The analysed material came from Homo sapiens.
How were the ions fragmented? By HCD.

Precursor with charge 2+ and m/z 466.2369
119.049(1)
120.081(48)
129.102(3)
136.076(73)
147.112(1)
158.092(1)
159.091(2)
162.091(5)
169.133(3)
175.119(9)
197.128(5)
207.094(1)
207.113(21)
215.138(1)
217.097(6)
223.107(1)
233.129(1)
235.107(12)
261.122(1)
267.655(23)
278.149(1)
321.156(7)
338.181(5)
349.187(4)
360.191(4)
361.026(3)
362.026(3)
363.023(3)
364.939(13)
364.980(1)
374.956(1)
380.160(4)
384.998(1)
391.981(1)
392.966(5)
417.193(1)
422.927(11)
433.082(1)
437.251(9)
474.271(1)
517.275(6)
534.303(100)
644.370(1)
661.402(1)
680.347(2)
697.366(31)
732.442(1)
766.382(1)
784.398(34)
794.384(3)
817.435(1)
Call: FSYPVYR (prob. 99%)
Mods: none; Chemical formula: C46H62N10O11; Error: -0.8 ppm; Neutral mass: 930.459 Da; Order not shown by the fragments: none
What each peak is: imm. F at 120.081 | imm. Y at 136.076 | y1-NH3 at 158.092 | int PV-CO at 169.133 | y1 at 175.119 | int PV at 197.128 | a2 at 207.113 | b2-H2O at 217.097 | int YP-CO at 233.129 | b2 at 235.107 | int YP at 261.122 | y4^2+ at 267.655 | y2-NH3 at 321.156 | y2 at 338.181 | y5^2+ at 349.187 | int YPV at 360.191 | b3-H2O at 380.160 | y3 at 437.251 | y4-NH3 at 517.275 | y4 at 534.303 | y5 at 697.366 | y6-H2O at 766.382 | y6 at 784.398